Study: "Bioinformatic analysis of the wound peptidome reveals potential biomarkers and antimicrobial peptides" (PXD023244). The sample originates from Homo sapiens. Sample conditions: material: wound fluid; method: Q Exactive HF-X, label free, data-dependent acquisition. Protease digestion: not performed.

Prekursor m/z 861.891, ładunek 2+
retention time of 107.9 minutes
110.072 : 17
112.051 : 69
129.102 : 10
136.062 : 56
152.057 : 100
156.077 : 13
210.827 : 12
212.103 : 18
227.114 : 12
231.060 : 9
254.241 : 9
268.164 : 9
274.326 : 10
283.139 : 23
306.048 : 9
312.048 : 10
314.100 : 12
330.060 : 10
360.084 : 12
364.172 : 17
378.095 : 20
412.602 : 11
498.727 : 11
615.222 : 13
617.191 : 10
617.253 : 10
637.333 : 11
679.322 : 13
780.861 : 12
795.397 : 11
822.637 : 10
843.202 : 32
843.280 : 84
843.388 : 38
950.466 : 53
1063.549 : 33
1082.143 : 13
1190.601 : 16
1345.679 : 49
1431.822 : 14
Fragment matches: 110.07 is immonium H, 156.08 is y1, 227.11 is y2, 231.06 is b2, 283.14 is internal PNA, 314.10 is b3-CH4SO, 360.08 is b3-H2O, 364.17 is y3, 378.10 is b3, 950.47 is y9, 1063.55 is y10, 1345.68 is y13
Likeliest peptide: DDM(ox)PNALSALSDLHAH
Confidence: 0.99
Chemical formula: C71H111N21O27S
Theoretical neutral mass: 1721.7679 Da
Bond coverage: 7 of 15
Taxon: Homo sapiens
Observed mass: 1721.767 Da